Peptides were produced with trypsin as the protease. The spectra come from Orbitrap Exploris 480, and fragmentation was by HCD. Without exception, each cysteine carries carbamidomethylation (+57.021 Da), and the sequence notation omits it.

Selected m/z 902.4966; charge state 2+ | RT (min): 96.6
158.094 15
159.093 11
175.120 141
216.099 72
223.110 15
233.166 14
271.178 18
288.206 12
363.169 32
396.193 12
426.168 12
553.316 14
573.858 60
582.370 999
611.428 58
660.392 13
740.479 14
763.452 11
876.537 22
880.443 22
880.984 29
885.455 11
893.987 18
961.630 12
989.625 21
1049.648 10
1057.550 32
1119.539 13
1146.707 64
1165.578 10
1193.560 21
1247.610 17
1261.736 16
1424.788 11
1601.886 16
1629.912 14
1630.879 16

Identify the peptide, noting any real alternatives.
TNFYDPGLREPLIIR - near certain, 99%

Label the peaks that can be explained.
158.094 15 y1-NH3
159.093 11 ?
175.120 141 y1
216.099 72 b2
223.110 15 ?
233.166 14 ?
271.178 18 y2-NH3
288.206 12 y2
363.169 32 b3
396.193 12 ?
426.168 12 int FYD
553.316 14 int PGLRE
573.858 60 y10-NH3(2+)
582.370 999 y10(2+)
611.428 58 y5
660.392 13 ?
740.479 14 y6
763.452 11 ?
876.537 22 ?
880.443 22 ?
880.984 29 ?
885.455 11 ?
893.987 18 p-NH3(2+)
961.630 12 ?
989.625 21 ?
1049.648 10 y9-NH3
1057.550 32 ?
1119.539 13 ?
1146.707 64 y10-NH3
1165.578 10 a10
1193.560 21 b10
1247.610 17 ?
1261.736 16 y11-NH3
1424.788 11 y12-NH3
1601.886 16 ?
1629.912 14 ?
1630.879 16 ?